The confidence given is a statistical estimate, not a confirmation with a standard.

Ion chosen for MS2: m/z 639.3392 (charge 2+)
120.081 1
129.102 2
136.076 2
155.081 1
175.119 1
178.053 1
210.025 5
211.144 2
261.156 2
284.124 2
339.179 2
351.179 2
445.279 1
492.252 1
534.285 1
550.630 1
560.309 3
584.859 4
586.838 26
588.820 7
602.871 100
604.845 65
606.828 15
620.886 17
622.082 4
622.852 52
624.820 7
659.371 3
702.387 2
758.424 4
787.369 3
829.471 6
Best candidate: ATEFAVVDAINK
Estimated confidence: 0.90
Lower-ranked matches: none
Modifications: none; Mass error: -1.9 ppm; Matched intensity: 6%; Source protein: 3-oxo-5-alpha-steroid 4-dehydrogenase C-terminal domain-containing protein (CHLRE_17g720950v5, A8J6E6); Protein positions: 246-257; Neutral mass: 1276.664 Da
Fragment annotation:
120.08  imm(F)
129.10  y1-H2O
155.08  b2-H2O
261.16  y2
284.12  b3-H2O
445.28  y4
560.31  y5
659.37  y6
829.47  y8

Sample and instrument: The sample was sourced from Chlamydomonas reinhardtii. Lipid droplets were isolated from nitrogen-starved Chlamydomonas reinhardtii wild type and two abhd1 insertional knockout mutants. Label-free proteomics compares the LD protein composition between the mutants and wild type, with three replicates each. Recorded for this sample: material: isolated lipid droplets; treatment: nitrogen starvation; genotype: wild type. Cleavage enzyme: trypsin. Note that the instrument was Q Exactive HF.